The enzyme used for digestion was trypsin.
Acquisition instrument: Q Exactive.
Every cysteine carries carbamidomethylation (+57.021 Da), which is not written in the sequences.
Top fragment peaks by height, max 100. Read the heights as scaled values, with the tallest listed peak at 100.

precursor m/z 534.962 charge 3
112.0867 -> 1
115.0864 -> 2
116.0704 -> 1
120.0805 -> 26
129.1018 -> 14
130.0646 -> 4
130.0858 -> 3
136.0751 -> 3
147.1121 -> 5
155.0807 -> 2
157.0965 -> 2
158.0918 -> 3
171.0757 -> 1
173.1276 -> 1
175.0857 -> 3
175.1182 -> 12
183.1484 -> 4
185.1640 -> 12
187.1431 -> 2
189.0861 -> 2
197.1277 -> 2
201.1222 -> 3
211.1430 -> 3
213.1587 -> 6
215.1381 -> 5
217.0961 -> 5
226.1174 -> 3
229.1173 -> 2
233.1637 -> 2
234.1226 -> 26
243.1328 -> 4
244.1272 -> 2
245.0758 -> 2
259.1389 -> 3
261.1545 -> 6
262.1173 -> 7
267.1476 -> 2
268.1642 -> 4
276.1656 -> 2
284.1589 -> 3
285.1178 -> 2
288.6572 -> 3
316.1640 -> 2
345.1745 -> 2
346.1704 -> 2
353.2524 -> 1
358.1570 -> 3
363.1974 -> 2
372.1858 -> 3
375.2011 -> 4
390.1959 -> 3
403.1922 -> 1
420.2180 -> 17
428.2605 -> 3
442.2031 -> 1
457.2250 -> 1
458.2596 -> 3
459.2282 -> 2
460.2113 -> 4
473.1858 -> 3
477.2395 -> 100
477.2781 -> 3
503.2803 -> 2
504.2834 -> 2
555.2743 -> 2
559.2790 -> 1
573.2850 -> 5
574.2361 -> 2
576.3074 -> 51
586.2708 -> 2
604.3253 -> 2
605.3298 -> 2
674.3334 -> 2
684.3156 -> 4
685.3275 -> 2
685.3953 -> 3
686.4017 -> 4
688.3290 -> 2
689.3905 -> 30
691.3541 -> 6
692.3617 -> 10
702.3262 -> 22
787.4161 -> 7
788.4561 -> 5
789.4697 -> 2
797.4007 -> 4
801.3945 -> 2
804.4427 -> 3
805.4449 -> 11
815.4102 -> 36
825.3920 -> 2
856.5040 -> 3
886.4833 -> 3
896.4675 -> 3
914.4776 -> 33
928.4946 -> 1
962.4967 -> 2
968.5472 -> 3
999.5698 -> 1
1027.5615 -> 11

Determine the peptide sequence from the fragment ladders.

For precursor m/z 534.962 and charge 3+: neutral mass 1601.864 Da.

The y series is read from the C-terminus and starts from water plus a proton (19.018):
y1 175.1182: +156.1004 = R
y2 276.1656: +101.0474 = T
y3 363.1974: +87.0318 = S
y4 420.2180: +57.0206 = G
y5 477.2395: +57.0215 = G
y6 576.3074: +99.0679 = V
y7 689.3905: +113.0831 = L/I
y8 788.4561: +99.0656 = V
Interval from the last y ion to the full peptide (MH+): 814.42 = residues not identified by this step

b ladder (N-terminus first), start = proton (1.007):
b? 345.1745: +344.1672 = residues not identified by this step
b? 458.2596: +113.0851 = L/I
b? 573.2850: +115.0254 = D
b? 702.3262: +129.0412 = E
b? 815.4102: +113.0840 = L/I
b? 914.4776: +99.0674 = V
b? 1027.5615: +113.0839 = L/I

What the steps support is <gap 344.1672>LDELVLVGGSTR; they leave the rest open. I and L are not distinguished.

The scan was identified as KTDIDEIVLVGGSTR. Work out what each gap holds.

344.1672: KTD, 344.170 by calculation
Whole peptide: calculated 1601.862 Da, measured 1601.864.

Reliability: 0.99
Peak identities:
112.0867,R-NH3 immonium
129.1018,internal-VG-CO
157.0965,internal-VG
158.0918,y1-NH3
171.0757,internal-ST-H2O
175.1182,y1
185.1640,internal-IV-CO
189.0861,internal-ST
201.1222,internal-DI-CO
213.1587,internal-IV
215.1381,internal-EI-CO
229.1173,internal-DI
243.1328,internal-EI
245.0758,internal-DE
259.1389,y2-NH3
276.1656,y2
288.6572,y6++
345.1745,b3
346.1704,y3-NH3
358.1570,internal-IDE
363.1974,y3
403.1922,y4-NH3
420.2180,y4
457.2250,internal-DEIV
458.2596,b4
459.2282,y5-H2O
460.2113,y5-NH3
473.1858,internal-DIDE
477.2395,y5
555.2743,b5-H2O
559.2790,y6-NH3
573.2850,b5
576.3074,y6
674.3334,a6
684.3156,b6-H2O
689.3905,y7
702.3262,b6
787.4161,a7
788.4561,y8
797.4007,b7-H2O
815.4102,b7
886.4833,a8
896.4675,b8-H2O
914.4776,b8
999.5698,a9
1027.5615,b9